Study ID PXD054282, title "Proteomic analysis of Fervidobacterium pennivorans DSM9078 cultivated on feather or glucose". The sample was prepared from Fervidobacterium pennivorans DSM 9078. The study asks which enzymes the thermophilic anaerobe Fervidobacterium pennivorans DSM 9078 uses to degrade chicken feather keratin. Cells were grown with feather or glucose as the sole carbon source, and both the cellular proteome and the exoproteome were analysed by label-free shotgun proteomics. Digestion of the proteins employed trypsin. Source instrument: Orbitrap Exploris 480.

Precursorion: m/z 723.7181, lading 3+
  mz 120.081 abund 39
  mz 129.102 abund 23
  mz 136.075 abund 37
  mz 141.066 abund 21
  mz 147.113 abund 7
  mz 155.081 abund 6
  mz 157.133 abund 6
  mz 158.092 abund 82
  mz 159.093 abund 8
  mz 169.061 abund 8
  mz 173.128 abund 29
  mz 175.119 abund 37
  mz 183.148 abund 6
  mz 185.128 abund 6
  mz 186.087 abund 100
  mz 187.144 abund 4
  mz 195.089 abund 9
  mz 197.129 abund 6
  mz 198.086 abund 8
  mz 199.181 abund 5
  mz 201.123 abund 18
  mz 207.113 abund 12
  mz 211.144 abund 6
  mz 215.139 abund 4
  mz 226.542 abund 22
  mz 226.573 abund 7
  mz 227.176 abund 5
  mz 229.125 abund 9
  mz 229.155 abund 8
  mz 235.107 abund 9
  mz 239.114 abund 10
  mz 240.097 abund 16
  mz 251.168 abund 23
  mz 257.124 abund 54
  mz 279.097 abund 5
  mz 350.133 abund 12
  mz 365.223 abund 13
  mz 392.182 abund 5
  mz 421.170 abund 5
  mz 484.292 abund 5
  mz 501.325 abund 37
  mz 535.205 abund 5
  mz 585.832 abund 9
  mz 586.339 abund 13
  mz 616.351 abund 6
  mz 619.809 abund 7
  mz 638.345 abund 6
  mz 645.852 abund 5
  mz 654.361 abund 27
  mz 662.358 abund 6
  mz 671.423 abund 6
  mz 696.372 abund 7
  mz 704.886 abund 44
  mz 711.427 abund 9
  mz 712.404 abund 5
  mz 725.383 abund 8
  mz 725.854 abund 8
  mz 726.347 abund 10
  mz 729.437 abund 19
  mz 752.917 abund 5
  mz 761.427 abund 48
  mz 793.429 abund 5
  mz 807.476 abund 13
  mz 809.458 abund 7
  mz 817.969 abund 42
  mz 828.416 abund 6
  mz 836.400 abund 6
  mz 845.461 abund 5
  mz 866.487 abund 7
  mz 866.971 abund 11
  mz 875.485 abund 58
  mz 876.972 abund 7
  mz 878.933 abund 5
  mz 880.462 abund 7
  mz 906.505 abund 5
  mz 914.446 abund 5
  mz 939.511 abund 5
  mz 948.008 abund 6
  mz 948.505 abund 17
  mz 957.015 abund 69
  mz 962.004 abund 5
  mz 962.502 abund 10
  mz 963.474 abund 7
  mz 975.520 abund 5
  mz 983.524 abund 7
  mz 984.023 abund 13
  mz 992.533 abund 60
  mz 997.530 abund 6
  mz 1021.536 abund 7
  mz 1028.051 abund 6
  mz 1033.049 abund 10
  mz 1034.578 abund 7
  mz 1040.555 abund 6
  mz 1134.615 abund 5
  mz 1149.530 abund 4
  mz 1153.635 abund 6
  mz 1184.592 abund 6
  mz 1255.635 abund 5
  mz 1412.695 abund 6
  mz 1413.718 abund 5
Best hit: NAAYDILTHLNVDIDGLRR, 99%
Chemical formula: C94H153N29O30
Theoretical neutral mass: 2168.1338 Da
Mass error: -0.6 ppm
Intensity explained: 69%
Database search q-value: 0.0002
Protein: ATPase with chaperone activity, ATP-binding subunit (Ferpe_0227, H9UA35)
Species: Fervidobacterium pennivorans
Measured neutral mass: 2168.132 Da
Ion assignments:
136.075,immonium Y
158.092,a(2)
159.093,a(2) M+1
169.061,b(2)-NH3
175.119,y(1)
186.087,b(2)
187.144,internal LT-CO
197.129,internal LT-H2O
199.181,internal IL-CO
207.113,internal AY-CO
215.139,internal LT
227.176,internal IL
235.107,internal AY
239.114,b(3)-H2O
240.097,b(3)-NH3
251.168,y(4)²⁺
257.124,b(3)
279.097,internal YD
350.133,internal AYD
365.223,y(6)²⁺
392.182,internal YDI
421.170,internal AAYD
501.325,y(4)
585.832,y(10)²⁺
586.339,y(10)²⁺ M+1
616.351,y(5)
638.345,y(16)³⁺
645.852,y(11)-NH3²⁺
654.361,y(11)²⁺
696.372,y(12)-NH3²⁺
704.886,y(12)²⁺
711.427,y(6)-H2O
712.404,y(6)-NH3
729.437,y(6)
752.917,y(13)-NH3²⁺
761.427,y(13)²⁺
809.458,y(14)-NH3²⁺
817.969,y(14)²⁺
866.971,y(15)-NH3²⁺
875.485,y(15)²⁺
948.008,y(16)-H2O²⁺
948.505,y(16)-NH3²⁺
957.015,y(16)²⁺
983.524,y(17)-H2O²⁺
984.023,y(17)-NH3²⁺
992.533,y(17)²⁺
1028.051,y(18)²⁺
1040.555,y(9)-NH3
1153.635,y(10)-NH3